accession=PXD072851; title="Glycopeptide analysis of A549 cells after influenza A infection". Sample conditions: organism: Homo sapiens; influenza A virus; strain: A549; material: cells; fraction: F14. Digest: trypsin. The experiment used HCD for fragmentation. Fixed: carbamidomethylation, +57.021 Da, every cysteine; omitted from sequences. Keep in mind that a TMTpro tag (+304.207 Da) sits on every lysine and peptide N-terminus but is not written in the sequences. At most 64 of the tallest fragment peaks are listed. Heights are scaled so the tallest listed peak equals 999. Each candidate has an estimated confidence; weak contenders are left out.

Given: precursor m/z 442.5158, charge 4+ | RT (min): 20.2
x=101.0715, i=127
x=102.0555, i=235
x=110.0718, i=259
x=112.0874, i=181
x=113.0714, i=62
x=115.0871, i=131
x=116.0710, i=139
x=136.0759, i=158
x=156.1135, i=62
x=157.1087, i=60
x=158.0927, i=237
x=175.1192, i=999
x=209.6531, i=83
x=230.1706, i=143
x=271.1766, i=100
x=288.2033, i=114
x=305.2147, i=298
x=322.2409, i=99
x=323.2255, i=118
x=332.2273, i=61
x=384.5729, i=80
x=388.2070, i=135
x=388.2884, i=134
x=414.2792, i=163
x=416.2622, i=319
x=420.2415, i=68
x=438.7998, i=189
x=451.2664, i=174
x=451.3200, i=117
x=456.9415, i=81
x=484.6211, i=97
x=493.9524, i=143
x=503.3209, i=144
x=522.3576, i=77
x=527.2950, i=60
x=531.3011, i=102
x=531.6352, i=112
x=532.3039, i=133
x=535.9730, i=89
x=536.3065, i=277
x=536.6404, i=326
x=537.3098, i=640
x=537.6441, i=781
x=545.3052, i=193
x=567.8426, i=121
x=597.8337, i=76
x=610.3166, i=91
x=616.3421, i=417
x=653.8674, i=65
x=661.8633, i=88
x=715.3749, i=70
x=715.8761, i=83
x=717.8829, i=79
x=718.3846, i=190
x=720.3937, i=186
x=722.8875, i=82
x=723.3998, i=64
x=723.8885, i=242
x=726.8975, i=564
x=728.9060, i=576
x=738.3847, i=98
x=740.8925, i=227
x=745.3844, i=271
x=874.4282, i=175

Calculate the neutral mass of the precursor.
Multiplying (m/z − 1.00728) by 4 gives a neutral mass of 1766.034 Da.

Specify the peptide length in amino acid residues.
Number of residues: 9.

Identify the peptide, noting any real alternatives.
RKEEAEQLR 99%

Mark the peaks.
175.1192 y1; 288.2033 y2; 416.2622 y3; 545.3052 y4; 616.3421 y5; 745.3844 y6; 874.4282 y7; 653.8674 y8++; 384.5729 b4+++; 451.2664 b6+++; 493.9524 b7+++; 157.1087 y1-H2O; 158.0927 y1-NH3; 271.1766 y2-NH3; 527.2950 y4-H2O; 438.7998 b2-NH3++; 503.3209 b3-NH3++; 567.8426 b4-NH3++; 101.0715 immonium Q; 102.0555 immonium E; 112.0874 immonium R-NH3; 305.2147 intact tag

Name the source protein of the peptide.
Inner centromere protein (INCENP, Q9NQS7, Homo sapiens), residues 547 to 555.

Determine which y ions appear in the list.
y1, y2, y3, y4, y5, y6, y7 and y8.

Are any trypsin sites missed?
The count is 2, after R1 and K2.